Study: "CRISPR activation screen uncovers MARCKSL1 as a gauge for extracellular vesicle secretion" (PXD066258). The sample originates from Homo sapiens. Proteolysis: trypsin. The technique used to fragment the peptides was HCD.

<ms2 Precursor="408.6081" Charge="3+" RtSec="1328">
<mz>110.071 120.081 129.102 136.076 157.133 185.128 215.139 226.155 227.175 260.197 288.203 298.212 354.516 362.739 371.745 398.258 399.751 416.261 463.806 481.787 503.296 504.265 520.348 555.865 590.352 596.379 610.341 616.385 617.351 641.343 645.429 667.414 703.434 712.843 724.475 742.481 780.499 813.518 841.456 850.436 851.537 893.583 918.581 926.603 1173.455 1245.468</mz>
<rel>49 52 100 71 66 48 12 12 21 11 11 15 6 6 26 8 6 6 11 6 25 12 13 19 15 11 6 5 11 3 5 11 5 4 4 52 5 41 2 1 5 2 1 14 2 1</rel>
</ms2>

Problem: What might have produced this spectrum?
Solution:
1. LALIAPKKELK, secure

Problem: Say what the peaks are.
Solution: 129.102 y1-H2O, 157.133 a2, 742.481 y6, 185.128 b2, 813.518 y7, 371.745 y6++, 227.175 LI internal, 555.865 y10++, 298.212 b3, 926.603 y8, 520.348 y9++, 226.155 PK internal, 260.197 y2, 463.806 y8++, 596.379 PKKEL internal, 398.258 y7-H2O++, 362.739 y6-H2O++, 645.429 y5, 724.475 y6-H2O

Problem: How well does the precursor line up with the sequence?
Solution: From the calculated m/z, 408.6077, an error of +1.0 ppm follows.

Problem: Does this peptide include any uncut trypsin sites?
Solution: Yes, 2; the enzyme did not cut after K7 and K8.

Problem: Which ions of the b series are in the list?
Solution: b2 and b3.